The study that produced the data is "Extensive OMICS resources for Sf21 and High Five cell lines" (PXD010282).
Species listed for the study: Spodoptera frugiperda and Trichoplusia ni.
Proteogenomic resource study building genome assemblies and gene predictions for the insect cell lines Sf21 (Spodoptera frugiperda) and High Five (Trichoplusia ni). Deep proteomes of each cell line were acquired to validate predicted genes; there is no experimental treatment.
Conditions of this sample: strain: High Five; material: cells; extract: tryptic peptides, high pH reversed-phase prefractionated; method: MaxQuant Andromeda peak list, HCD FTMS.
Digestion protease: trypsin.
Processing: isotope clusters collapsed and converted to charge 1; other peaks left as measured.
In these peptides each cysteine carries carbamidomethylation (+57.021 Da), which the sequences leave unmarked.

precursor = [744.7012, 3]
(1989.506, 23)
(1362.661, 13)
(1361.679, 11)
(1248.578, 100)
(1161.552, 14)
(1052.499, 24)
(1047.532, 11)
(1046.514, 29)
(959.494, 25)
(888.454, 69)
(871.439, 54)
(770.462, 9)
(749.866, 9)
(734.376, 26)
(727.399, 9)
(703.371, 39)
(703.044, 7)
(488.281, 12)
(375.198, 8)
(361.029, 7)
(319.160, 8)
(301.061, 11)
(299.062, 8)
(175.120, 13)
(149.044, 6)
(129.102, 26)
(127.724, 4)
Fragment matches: y1 +R at 175.120, y3 +AE at 375.198, y4 +L at 488.281, y6 +SQ at 703.371, y8 +GQ at 888.454, y9 +A at 959.494, y10 +S at 1046.514, y11 +D at 1161.552, y12 +S at 1248.578, y13 +L at 1361.679, y14²⁺ +H at 749.866, y19²⁺ at 1052.499, b6 at 734.376, b7 +H at 871.439
Assignment: KAELYEHLSDSAGQSQLAER
Chance of being right: 99%
Formula: C94H150N28O35; Mass error: -0.0 ppm; Cleavages seen: 12 of 19; Protein match: Coiled-coil domain-containing protein 174 (LOC113499347, A0A7E5W4P3); Protein's organism: Trichoplusia ni